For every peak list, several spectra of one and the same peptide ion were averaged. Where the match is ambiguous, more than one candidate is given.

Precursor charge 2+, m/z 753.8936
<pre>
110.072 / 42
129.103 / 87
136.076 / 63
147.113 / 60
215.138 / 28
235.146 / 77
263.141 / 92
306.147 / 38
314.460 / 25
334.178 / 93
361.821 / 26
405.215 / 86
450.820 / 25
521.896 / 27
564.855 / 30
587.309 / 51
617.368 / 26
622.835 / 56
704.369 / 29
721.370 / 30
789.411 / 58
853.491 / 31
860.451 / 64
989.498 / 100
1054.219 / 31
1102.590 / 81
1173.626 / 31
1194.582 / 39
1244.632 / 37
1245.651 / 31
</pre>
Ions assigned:
- y1 +K, 147.11
- y6, 617.37
- y8 +GD, 789.41
- y9 +A, 860.45
- y10 +E, 989.50
- y11 +I, 1102.59
- y12 +A, 1173.63
- y12(2+), 587.31
- y13 +A, 1244.63
- y13(2+), 622.84
- y14(2+) +Y, 704.37
- b2 +VY, 263.14
- b3 +A, 334.18
- b4 +A, 405.22
- y1-18, 129.10
- a2, 235.15
- internal YAA, 306.15
- immonium Y, 136.08
- y13 M+1, 1245.65
ID: VYAAIEAGDKAAAQ[+0.9840]K, probability 0.99
Mods: deamidation on Q14 | Calculated monoisotopic mass: 1505.7726 Da | Intensity explained: 78% | Bonds covered: 9 of 14 | Source protein: Small ribosomal subunit protein bS20 (rpsT, P0A7U7) | Residues: 35-49 | Species: Escherichia coli

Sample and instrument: Sample from Escherichia coli. Spectra were acquired by HCD fragmentation.